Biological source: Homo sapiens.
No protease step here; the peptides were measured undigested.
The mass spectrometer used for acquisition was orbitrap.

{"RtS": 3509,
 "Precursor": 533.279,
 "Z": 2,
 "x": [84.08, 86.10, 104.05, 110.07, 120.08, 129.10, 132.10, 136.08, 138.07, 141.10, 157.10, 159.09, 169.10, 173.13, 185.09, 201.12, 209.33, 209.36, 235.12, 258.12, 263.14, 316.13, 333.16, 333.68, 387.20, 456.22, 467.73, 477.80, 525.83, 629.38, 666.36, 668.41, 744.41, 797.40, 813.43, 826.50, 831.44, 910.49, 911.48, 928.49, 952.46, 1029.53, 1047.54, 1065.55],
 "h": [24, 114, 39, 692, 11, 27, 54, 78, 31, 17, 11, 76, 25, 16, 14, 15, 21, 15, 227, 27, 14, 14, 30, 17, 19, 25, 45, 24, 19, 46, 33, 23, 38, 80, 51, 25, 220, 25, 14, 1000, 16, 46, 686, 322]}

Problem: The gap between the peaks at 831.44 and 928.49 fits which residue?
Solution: The difference is 97.05, which corresponds to proline (P), residue mass 97.05.

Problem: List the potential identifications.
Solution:
1. HPSDRPLML (very strong)

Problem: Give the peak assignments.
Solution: 928.49 -> y8; 110.07 -> imm(H); 1065.55 -> prec; 235.12 -> b2; 831.44 -> y7; 86.10 -> imm(L/I); 132.10 -> y1; 813.43 -> y7-H2O; 629.38 -> y5; 467.73 -> b8++; 104.05 -> imm(M); 744.41 -> y6; 666.36 -> internal-PSDRPL; 456.22 -> internal-PSDR; 910.49 -> y8-H2O; 185.09 -> internal-PS; 263.14 -> y2; 911.48 -> y8-NH3; 157.10 -> internal-PS-CO

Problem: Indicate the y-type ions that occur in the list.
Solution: y1, y2, y5, y6, y7 and y8.